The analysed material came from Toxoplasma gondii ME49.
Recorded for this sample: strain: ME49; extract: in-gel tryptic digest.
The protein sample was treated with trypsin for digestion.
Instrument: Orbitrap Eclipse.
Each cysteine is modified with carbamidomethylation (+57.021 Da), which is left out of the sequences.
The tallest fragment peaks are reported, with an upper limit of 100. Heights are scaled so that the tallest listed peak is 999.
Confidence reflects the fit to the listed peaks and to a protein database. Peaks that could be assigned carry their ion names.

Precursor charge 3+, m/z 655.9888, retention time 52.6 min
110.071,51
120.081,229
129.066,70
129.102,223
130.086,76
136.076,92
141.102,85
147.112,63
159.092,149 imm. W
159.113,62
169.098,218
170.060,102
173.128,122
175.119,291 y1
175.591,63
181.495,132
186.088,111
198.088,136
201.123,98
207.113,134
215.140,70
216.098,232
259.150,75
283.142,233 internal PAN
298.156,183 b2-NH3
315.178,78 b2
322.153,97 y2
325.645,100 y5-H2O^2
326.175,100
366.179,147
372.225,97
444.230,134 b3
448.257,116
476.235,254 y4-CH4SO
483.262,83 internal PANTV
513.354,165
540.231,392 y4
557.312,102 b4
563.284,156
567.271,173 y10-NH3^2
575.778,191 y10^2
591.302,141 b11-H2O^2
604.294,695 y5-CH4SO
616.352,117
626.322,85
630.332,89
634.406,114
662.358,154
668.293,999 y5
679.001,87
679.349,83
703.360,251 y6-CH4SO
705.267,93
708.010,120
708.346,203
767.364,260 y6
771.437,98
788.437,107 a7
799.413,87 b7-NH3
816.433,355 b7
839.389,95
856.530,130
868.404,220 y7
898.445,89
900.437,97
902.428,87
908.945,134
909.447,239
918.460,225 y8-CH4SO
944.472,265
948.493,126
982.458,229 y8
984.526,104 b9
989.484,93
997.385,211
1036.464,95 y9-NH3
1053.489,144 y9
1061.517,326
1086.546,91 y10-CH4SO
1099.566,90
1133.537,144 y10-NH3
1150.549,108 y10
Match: WKEITSAPANTVQSMM[Oxidation]R
Certainty: fair, 75%
Other candidates: WKEITSAPANTVQSM[Oxidation]MR - speculative, 25%
The site of the modification is ambiguous.
Protein match: Rhoptry metalloprotease toxolysin TLN1 (TLN1, S8G9G0)
Position in protein: 537-553
Measured neutral mass: 1964.945 Da